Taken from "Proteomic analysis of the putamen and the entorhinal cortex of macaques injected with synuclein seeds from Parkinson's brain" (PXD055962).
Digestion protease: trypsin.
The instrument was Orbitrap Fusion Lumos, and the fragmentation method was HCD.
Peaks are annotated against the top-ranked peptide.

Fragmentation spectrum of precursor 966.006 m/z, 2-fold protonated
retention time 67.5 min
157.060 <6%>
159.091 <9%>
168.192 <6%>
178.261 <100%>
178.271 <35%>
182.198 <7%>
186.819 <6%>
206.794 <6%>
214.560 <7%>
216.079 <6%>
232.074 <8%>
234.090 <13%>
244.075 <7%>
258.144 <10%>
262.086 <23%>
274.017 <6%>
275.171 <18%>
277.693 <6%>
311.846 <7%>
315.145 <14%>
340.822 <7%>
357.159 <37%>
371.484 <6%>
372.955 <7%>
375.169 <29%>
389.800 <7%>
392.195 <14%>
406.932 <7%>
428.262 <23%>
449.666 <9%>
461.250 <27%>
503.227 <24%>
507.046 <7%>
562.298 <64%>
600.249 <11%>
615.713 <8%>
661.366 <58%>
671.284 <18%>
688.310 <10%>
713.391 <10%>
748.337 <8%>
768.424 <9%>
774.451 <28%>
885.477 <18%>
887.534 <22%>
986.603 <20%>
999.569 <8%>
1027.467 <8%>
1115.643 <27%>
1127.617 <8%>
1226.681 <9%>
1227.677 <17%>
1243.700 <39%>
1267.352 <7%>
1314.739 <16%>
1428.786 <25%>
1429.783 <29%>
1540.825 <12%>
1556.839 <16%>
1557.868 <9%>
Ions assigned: 275.171: y2 +QK | 461.250: y3 +W | 562.298: y4 +T | 661.366: y5 +V | 774.451: y6 +I | 887.534: y7 +L | 986.603: y8 +V | 1115.643: y9 +E | 1243.700: y10 +Q | 1314.739: y11 +A | 1428.786: y12 +N | 1556.839: y13 +Q | 262.086: b2 +C(pam)S | 375.169: b3 +L | 503.227: b4 +Q | 688.310: b6 +NA | 258.144: y2-NH3 | 1226.681: y10-NH3 | 244.075: b2-H2O | 357.159: b3-H2O | 600.249: b5-NH3 | 671.284: b6-NH3 | 234.090: a2 | 315.145: int WQ | 159.091: immonium W | 1429.783: y12+i
Putative peptide: C(pam)SLQNAQEVLIVTWQK, 75%
Measured neutral mass: 1929.997 Da